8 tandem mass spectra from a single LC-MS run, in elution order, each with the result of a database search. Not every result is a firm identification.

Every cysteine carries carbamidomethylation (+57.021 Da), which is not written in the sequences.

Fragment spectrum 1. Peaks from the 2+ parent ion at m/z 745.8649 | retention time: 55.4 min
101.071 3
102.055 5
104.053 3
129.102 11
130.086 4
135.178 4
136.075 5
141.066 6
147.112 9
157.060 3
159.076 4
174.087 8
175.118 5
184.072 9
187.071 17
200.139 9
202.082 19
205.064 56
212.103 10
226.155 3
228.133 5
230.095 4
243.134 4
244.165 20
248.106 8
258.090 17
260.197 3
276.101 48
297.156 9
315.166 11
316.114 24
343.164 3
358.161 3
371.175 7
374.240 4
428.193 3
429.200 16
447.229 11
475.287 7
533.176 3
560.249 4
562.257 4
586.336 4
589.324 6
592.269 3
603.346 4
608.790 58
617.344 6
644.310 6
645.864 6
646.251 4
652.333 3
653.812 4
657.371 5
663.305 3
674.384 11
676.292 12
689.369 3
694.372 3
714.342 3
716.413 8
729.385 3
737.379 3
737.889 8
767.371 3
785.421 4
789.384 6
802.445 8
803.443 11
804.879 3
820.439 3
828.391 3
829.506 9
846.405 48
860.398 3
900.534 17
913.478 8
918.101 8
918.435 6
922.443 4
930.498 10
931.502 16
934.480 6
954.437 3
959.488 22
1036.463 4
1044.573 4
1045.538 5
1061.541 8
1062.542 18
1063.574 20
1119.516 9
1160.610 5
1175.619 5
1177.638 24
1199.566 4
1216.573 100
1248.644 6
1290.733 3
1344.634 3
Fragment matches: 147.11 = y1 +K, 260.20 = y2 +L, 374.24 = y3 +N, 475.29 = y4 +T, 603.35 = y5 +Q, 674.38 = y6 +A, 802.45 = y7 +Q, 930.50 = y8 +Q, 1061.54 = y9 +M, 652.33 = y11²⁺ +EL, 187.07 = b2 +AD, 316.11 = b3 +E, 429.20 = b4 +L, 129.10 = y1-H2O, 130.09 = y1-NH3, 785.42 = y7-NH3, 913.48 = y8-NH3, 159.08 = a2, 101.07 = imm. Q, 102.06 = imm. E, 104.05 = imm. M, 803.44 = y7 13C, 931.50 = y8 13C, 1062.54 = y9 13C
Putative IDs: {"ADELMQQAQTNLK picked at isotope +1": "80%", "ADELMQ[+0.9840]QAQTNLK": "5%"}
Either deamidation, or the instrument picked a heavier isotope.

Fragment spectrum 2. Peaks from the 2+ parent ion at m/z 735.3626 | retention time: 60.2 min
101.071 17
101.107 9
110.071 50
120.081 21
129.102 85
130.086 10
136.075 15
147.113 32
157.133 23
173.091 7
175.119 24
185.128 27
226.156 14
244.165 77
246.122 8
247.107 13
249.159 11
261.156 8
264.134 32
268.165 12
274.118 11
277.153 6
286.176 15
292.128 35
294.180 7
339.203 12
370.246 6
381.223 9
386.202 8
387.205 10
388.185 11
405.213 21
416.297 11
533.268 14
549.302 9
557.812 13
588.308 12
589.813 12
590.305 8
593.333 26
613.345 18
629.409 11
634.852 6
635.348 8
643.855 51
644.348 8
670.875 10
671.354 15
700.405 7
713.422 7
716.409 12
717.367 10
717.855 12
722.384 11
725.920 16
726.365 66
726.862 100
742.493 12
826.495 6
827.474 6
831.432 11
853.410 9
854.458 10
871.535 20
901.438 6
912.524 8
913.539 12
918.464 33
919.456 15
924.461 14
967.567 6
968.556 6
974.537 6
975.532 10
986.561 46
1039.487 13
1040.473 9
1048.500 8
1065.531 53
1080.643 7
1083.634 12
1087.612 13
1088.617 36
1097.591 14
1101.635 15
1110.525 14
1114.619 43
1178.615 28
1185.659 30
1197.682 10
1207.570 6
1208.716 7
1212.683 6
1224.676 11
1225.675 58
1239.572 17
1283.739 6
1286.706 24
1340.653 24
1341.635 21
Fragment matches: 175.12 = y1 +R, 722.38 = y6, 924.46 = y8 +AM, 1039.49 = y9 +D, 1110.53 = y10 +A, 1239.57 = y11 +E, 101.11 = a1, 120.08 = imm. F
Putative IDs: {"KTEADAMFASIER picked at isotope +1": "90%"}
Explained intensity: 7%; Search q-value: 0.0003; Residues whose order the peaks leave open: K1-T2, A6-M7, F8-E12

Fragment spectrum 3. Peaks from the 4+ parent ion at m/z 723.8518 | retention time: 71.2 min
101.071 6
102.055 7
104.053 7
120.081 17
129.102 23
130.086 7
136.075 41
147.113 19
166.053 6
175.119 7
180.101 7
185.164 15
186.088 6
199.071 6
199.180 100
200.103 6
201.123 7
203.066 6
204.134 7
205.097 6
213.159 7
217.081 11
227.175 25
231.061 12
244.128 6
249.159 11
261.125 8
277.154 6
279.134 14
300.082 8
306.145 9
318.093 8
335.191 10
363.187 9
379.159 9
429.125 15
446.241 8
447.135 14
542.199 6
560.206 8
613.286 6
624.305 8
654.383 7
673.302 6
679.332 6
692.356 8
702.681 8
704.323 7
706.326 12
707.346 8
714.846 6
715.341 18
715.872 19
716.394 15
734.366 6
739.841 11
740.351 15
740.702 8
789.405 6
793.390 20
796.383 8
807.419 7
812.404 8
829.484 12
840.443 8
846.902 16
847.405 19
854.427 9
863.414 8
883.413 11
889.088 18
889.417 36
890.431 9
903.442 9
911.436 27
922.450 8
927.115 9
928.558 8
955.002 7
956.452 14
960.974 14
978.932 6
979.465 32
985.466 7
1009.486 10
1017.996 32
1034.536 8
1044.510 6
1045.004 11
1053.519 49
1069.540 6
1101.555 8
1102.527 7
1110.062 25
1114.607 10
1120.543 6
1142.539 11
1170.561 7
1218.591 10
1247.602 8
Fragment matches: 147.11 = y1 +K, 335.19 = y3 +TS, 734.37 = y7, 863.41 = y8 +E, 1120.54 = y10 +EK, 789.41 = y14²⁺, 911.44 = y16²⁺ +DE, 960.97 = y17²⁺ +V, 1018.00 = y18²⁺ +N, 1053.52 = y19²⁺ +A, 702.68 = y19³⁺, 1110.06 = y20²⁺ +L, 812.40 = y22³⁺ +SE, 889.09 = y24³⁺ +DD, 227.18 = b2 +II, 673.30 = b6, 129.10 = y1-H2O, 130.09 = y1-NH3, 1102.53 = y10-H2O, 1009.49 = y18-NH3²⁺, 1044.51 = y19-H2O²⁺, 1045.00 = y19-NH3²⁺, 1101.56 = y20-NH3²⁺, 199.18 = a2, 300.08 = internal DDS-H2O, 318.09 = internal DDS, 447.14 = internal DDSE, 102.06 = imm. E, 889.42 = y24³⁺ 13C
Putative IDs: {"IIDDSELANVDELTKDEKENGIDTSK picked at isotope +1": "98%"}
Explained intensity: 41%; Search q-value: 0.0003; Protein match: site-specific DNA-methyltransferase (adenine-specific) (DW075_01165, A0A415G1J1); Residues: 1073-1098; Residues whose order the peaks leave open: S5-E6, D11-E12, L13-D16, E17-K18, N20-D23, T24-S25

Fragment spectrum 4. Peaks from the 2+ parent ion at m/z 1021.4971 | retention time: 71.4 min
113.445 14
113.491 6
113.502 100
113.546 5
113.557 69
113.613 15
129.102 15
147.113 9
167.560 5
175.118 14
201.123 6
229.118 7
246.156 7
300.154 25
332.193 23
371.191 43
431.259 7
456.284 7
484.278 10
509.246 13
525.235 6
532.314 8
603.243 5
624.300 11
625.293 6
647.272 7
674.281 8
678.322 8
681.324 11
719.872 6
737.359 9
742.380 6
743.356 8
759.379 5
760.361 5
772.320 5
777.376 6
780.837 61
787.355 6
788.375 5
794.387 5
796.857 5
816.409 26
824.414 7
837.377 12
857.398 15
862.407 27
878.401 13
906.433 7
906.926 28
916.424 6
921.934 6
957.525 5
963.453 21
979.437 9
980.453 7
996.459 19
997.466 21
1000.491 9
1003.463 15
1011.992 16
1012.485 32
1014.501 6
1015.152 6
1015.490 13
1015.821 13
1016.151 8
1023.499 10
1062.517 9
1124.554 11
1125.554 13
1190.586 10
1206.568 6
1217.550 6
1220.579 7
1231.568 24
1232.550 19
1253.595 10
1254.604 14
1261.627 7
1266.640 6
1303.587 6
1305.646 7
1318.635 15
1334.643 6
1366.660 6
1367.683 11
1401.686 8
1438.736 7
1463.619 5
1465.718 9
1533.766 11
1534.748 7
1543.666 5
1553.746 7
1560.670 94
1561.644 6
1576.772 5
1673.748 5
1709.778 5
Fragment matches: 175.12 = y1 +R, 509.25 = y4 +NYG, 737.36 = y6 +VE, 759.38 = y13²⁺, 816.41 = y14²⁺ +N, 525.24 = b5, 624.30 = b6 +V, 681.32 = b7 +G, 1305.65 = b12, 1533.77 = b14 +VE, 824.41 = b15²⁺ +N, 1231.57 = y10-NH3, 1401.69 = y12-NH3, 777.38 = b8-NH3, 1012.49 = prec-H2O²⁺
Putative IDs: {"Q[-17.0265]VAENVGIPREEVENYGR": "35%", "something unlisted": "65%"}

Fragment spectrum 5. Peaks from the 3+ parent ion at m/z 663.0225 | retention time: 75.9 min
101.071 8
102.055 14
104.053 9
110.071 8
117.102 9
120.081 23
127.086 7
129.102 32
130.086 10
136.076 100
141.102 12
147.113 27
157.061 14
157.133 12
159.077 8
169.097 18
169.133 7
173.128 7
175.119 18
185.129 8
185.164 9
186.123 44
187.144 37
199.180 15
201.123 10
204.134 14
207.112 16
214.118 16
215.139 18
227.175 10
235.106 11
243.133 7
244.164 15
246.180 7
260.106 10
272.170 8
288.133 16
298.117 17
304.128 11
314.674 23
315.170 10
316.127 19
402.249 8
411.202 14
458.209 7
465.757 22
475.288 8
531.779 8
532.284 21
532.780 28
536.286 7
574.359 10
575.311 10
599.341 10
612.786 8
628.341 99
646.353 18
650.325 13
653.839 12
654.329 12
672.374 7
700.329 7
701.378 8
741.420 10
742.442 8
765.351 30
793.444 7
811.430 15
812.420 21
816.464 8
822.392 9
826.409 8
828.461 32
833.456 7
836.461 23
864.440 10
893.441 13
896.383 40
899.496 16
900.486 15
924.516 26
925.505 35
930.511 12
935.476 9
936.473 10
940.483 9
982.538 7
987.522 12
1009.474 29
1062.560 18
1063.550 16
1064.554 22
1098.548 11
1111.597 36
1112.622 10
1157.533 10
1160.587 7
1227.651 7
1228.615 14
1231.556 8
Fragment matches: 175.12 = y1 +R, 402.25 = y4 +GVA, 628.34 = y6 +PE, 314.67 = y6²⁺, 741.42 = y7 +L, 828.46 = y8 +S, 899.50 = y9 +A, 1062.56 = y10 +Y, 531.78 = y10²⁺, 812.42 = b8, 925.51 = b9 +I, 811.43 = y8-NH3, 864.44 = y17-H2O²⁺, 1228.62 = b12-H2O, 102.06 = imm. E, 136.08 = imm. Y
Putative IDs: {"KLSPEN[+0.9840]AAIYASLPEGVAR": "60%", "KLSPENAAIYASLPEGVAR picked at isotope +1": "20%", "something unlisted": "20%"}
Either deamidation, or the instrument picked a heavier isotope.
Protein match: Pyrophosphate--fructose 6-phosphate 1-phosphotransferase (pfp, A0A414LLC1); Residues: 350-368

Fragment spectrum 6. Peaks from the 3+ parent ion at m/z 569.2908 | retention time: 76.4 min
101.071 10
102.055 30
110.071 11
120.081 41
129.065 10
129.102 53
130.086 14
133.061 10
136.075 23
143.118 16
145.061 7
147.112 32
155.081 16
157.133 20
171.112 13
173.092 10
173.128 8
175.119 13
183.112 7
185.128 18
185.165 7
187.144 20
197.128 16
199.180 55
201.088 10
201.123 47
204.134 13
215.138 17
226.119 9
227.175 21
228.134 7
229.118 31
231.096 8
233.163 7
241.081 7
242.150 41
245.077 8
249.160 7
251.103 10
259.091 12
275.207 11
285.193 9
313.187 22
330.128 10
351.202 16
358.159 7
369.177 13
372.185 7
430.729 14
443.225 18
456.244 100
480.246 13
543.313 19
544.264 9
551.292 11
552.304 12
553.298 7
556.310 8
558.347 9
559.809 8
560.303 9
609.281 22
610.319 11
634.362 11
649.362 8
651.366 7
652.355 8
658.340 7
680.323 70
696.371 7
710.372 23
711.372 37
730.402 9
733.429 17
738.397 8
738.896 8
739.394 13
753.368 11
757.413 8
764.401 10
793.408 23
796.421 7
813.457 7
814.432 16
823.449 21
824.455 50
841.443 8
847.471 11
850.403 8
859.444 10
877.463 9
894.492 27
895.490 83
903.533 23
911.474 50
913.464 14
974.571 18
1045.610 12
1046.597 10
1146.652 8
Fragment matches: 147.11 = y1 +K, 204.13 = y2 +G, 351.20 = y3 +F, 480.25 = y4 +E, 609.28 = y5 +E, 680.32 = y6 +A, 793.41 = y7 +I, 245.08 = b2 +ED, 358.16 = b3 +L, 913.46 = b9, 129.10 = y1-H2O, 130.09 = y1-NH3, 753.37 = b7-H2O, 102.06 = a1, 120.08 = imm. F
Putative IDs: {"EDLLKGN[+0.9840]AAIAEEFGK": "85%", "something unlisted": "15%"}
Explained intensity: 21%; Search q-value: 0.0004; Residues whose order the peaks leave open: E1-D2, L4-A9

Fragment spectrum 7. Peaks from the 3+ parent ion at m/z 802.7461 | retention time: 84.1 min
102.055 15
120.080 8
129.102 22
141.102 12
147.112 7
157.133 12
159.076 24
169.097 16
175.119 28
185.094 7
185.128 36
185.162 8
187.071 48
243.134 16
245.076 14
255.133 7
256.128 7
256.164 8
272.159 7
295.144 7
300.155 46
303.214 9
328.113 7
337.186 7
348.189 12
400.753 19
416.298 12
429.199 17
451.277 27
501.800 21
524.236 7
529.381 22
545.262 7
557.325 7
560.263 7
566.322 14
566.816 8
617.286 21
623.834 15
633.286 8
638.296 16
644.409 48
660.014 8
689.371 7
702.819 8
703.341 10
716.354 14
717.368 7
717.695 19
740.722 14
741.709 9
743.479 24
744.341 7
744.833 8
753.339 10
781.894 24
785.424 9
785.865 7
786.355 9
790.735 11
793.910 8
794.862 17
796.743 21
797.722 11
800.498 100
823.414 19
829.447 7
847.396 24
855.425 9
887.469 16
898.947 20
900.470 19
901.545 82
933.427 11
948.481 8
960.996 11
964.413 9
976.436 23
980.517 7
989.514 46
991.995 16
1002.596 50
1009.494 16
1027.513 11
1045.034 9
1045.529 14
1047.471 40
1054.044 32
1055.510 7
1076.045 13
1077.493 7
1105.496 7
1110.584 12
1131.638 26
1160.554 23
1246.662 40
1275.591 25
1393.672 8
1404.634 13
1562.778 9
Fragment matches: 147.11 = y1 +K, 348.19 = y4 +GSG, 560.26 = y6 +PN[+0.9840], 617.29 = y7 +G, 716.35 = y8 +V, 829.45 = y9 +I, 900.47 = y10 +A, 1562.78 = y16, 781.89 = y16²⁺, 855.43 = y17²⁺ +F, 898.95 = y18²⁺ +S, 948.48 = y19²⁺ +V, 992.00 = y20²⁺ +S, 1027.51 = y21²⁺ +A, 1076.05 = y22²⁺ +P, 717.70 = y22³⁺, 185.13 = b2 +LA, 256.16 = b3 +A, 1393.67 = b14, 129.10 = y1-H2O, 566.82 = y12-H2O²⁺, 157.13 = a2, 796.74 = prec-H2O³⁺, 102.06 = imm. E, 120.08 = imm. F
Putative IDs: {"LAAPASVSFPADEHIAIVGPN[+0.9840]GSGK": "95%"}
Explained intensity: 21%; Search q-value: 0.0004; Protein match: ATP-binding cassette domain-containing protein (DWX27_10440, A0AAQ0RRX6); Residues: 21-45; Residues whose order the peaks leave open: L1-A2, P10-H14, P20-N21, G22-G24

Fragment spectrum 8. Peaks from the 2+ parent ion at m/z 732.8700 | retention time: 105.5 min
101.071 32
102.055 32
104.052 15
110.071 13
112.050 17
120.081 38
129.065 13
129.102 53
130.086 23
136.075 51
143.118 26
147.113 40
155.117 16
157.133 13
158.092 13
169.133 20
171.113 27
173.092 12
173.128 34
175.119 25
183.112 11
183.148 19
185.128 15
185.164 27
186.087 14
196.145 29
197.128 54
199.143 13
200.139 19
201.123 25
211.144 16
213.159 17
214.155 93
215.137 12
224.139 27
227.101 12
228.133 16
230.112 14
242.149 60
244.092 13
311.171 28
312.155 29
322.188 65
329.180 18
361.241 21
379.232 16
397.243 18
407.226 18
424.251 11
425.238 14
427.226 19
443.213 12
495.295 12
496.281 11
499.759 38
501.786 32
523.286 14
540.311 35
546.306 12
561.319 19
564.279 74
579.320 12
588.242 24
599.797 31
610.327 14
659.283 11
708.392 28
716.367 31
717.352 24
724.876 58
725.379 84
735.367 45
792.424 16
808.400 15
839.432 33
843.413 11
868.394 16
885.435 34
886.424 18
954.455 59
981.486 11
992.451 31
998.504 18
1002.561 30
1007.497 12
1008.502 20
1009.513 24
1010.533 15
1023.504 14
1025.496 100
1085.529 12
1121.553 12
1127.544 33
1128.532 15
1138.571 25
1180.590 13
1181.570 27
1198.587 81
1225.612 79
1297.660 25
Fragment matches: 147.11 = y1 +K, 361.24 = y3 +TI, 561.32 = y5 +AE, 708.39 = y6 +F, 242.15 = b2 +QL, 329.18 = b3 +S, 610.33 = b6 +IAD[-18.0106], 129.10 = y1-H2O, 130.09 = y1-NH3, 224.14 = b2-H2O, 311.17 = b3-H2O, 312.16 = b3-NH3, 424.25 = b4-H2O, 425.24 = b4-NH3, 495.30 = b5-H2O, 496.28 = b5-NH3, 886.42 = b8-H2O, 101.07 = a1, 214.16 = a2, 102.06 = imm. E, 104.05 = imm. M, 120.08 = imm. F
Putative IDs: {"QLSIAD[-18.0106]M[+15.9949]FAETIK": "75%", "something unlisted": "25%"}

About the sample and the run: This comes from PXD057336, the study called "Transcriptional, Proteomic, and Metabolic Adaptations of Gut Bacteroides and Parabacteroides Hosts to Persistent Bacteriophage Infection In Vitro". Pellets and lyophilized supernatants were lysed in SDS/TEAB, reduced with DTT, alkylated with IAA and trypsin-digested on S-Trap columns. 1D nanoLC-MS/MS ran on a 75 cm C18 column with a 140 min gradient on an Orbitrap Exploris 480, top-15 DDA. Protease used: trypsin. The spectra come from Orbitrap Exploris 480, and fragmentation was by HCD.